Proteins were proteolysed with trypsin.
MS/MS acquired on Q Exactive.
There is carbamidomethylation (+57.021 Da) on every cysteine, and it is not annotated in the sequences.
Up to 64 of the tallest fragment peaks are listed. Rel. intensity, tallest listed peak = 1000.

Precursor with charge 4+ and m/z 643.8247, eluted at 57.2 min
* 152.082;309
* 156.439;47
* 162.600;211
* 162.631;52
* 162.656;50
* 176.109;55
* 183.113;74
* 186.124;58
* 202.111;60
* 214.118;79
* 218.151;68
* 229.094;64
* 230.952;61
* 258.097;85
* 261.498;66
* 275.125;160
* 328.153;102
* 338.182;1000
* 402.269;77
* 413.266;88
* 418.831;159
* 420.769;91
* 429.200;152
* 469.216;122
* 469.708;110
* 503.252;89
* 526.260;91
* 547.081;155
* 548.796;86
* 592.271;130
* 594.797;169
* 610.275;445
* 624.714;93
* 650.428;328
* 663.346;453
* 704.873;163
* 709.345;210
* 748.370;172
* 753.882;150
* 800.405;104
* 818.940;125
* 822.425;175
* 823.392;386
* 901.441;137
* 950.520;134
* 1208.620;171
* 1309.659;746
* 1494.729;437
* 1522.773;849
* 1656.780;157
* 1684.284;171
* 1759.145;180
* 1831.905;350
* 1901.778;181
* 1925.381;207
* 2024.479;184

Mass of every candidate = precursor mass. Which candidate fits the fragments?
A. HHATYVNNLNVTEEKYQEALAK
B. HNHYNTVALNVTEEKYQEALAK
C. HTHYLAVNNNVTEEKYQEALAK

The answer is A, HHATYVNNLNVTEEKYQEALAK.

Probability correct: 0.99
Marked peaks:
1522.773,y13
1309.659,y11
610.275,b5
823.392,b7
709.345,b6
822.425,y7
1208.620,y10
704.873,y12²⁺
275.125,b2
429.200,b4-H2O
950.520,y8
592.271,b5-H2O
469.216,b8²⁺
328.153,b3-H2O
402.269,y4
218.151,y2